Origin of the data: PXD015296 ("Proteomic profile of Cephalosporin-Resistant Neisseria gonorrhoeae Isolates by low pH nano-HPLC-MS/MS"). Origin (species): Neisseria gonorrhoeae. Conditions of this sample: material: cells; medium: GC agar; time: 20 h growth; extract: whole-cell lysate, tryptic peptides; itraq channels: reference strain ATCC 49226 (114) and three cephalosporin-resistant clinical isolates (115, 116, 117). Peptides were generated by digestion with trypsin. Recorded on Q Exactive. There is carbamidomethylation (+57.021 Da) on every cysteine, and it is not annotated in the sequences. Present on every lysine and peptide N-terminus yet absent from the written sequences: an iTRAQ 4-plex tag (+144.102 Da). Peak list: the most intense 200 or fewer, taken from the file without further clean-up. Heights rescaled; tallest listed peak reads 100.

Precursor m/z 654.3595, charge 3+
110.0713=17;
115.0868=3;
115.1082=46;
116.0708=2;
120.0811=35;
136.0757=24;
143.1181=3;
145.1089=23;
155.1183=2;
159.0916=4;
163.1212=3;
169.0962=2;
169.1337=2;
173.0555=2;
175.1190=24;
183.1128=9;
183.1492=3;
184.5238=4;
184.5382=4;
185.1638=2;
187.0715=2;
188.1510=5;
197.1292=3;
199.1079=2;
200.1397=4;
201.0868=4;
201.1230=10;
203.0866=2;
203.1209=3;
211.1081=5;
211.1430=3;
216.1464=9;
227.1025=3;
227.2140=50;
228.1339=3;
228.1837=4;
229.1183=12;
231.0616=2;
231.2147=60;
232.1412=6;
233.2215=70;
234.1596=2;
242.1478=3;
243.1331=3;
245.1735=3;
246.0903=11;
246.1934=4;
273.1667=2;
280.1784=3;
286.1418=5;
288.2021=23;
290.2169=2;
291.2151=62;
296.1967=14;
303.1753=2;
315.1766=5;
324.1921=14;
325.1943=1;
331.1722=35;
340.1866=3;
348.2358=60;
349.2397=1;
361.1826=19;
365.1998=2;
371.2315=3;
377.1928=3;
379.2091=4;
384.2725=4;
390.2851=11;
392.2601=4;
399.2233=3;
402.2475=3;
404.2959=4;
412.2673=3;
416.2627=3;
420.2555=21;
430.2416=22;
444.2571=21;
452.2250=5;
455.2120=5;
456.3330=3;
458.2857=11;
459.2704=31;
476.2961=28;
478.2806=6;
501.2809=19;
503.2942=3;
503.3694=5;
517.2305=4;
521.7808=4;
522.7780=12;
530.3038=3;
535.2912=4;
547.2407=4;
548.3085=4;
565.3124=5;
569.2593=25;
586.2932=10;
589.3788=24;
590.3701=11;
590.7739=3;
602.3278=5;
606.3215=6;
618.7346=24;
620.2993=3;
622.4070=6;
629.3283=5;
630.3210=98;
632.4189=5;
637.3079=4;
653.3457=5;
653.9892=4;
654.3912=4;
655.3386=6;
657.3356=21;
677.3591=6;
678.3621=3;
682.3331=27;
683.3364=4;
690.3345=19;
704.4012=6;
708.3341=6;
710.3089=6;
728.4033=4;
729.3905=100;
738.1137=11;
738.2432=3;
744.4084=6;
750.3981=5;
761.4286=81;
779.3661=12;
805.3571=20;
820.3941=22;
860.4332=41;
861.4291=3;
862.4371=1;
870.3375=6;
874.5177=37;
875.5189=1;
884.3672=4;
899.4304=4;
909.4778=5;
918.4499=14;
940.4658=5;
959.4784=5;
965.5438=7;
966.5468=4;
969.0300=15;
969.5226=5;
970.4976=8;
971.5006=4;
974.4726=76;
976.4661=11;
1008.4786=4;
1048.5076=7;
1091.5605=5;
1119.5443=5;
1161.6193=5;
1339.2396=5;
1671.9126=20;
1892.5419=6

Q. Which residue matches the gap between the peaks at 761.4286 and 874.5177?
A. gap=113.0891; residue=leucine or isoleucine (L/I); residue mass=113.0841

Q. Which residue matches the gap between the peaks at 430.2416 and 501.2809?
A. The match is alanine (A): gap 71.0393, residue mass 71.0371.

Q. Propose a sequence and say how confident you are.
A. AN[+0.9840]VAEVMNIIGDIQGK, 0.99

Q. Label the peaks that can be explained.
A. 291.2151 (y1), 348.2358 (y2), 476.2961 (y3), 589.3788 (y4), 704.4012 (y5), 761.4286 (y6), 874.5177 (y7), 216.1464 (b1), 331.1722 (b2), 430.2416 (b3), 501.2809 (b4), 630.3210 (b5), 729.3905 (b6), 860.4332 (b7), 974.4726 (b8), 458.2857 (y3-H2O), 459.2704 (y3-NH3), 188.1510 (a1), 303.1753 (a2), 402.2475 (a3), 602.3278 (a5), 173.0555 (internal GD), 200.1397 (internal NI-CO), 201.0868 (internal AE), 201.1230 (internal EV-CO), 211.1081 (internal EV-H2O), 228.1339 (internal NI), 229.1183 (internal EV), 242.1478 (internal IQ), 246.0903 (internal MN), 286.1418 (internal N[+0.9840]VA), 399.2233 (internal VAEV), 145.1089 (tag ion), 115.1082 (reporter), 349.2397 (y2 isotope), 861.4291 (b7 isotope), 862.4371 (b7 2nd isotope), 875.5189 (y7 isotope)

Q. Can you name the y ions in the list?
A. y1, y2, y3, y4, y5, y6 and y7.

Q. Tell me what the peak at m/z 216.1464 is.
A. Ion: b1. m/z: 216.1464. Corresponds to the first residue (A), charge 1+.